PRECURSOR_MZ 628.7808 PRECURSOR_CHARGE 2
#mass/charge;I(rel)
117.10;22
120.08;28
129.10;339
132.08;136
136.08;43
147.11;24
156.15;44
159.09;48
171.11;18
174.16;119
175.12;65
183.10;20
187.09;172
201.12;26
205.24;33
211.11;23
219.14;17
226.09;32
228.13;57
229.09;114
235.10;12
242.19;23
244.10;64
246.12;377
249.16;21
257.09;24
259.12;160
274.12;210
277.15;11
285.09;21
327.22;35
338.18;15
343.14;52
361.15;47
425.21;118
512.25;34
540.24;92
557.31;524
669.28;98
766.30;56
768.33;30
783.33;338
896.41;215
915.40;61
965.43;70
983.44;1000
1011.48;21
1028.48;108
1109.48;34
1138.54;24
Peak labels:
175.12 → y1 +R
338.18 → y2 +Y
425.21 → y3 +S
540.24 → y4 +D
669.28 → y5 +E
783.33 → y6 +N
896.41 → y7 +L
983.44 → y8 +S
274.12 → b2 +SW
361.15 → b3 +S
766.30 → y6-NH3
965.43 → y8-H2O
343.14 → b3-H2O
246.12 → a2
136.08 → imm Y
159.09 → imm W
Sequence: SWSLNEDSYR [high, 99%]
Mods: none
Elemental formula: C54H77N15O20
Calculated mass: 1255.5469 Da
Precursor error: +0.1 ppm
Cleavages seen: 8 of 9
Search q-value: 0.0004

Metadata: Enzyme used for proteolysis: trypsin.